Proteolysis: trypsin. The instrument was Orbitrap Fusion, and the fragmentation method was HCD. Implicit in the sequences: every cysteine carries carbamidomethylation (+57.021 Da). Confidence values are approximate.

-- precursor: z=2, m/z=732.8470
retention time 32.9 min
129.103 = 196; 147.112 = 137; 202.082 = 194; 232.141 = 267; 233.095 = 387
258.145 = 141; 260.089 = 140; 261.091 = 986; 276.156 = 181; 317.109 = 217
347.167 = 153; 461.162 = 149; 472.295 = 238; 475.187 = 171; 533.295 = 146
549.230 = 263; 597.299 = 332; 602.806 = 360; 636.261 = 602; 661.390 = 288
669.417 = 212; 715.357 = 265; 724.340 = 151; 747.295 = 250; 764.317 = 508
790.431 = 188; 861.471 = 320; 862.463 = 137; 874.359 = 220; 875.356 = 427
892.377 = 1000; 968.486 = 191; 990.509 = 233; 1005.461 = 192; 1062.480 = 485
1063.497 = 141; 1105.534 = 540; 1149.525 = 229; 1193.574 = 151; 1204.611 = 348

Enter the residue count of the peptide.
A total of 12 residues.

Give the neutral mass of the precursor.
1463.679 Da, where the mass equals 2 times (m/z − 1.00728).

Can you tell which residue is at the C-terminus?
Lysine, i.e. K.

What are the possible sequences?
* MEVDEAEKKEEK	very strong, 99%

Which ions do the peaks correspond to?
129.103 → y1-H2O
147.112 → y1
233.095 → a2
258.145 → y2-H2O
261.091 → b2
276.156 → y2
475.187 → b4
533.295 → y4
602.806 → y10^2
661.390 → y5
724.340 → precursor-NH3^2
790.431 → y6
861.471 → y7
990.509 → y8
1105.534 → y9
1204.611 → y10

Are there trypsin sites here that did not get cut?
2 missed: after K8 and K9.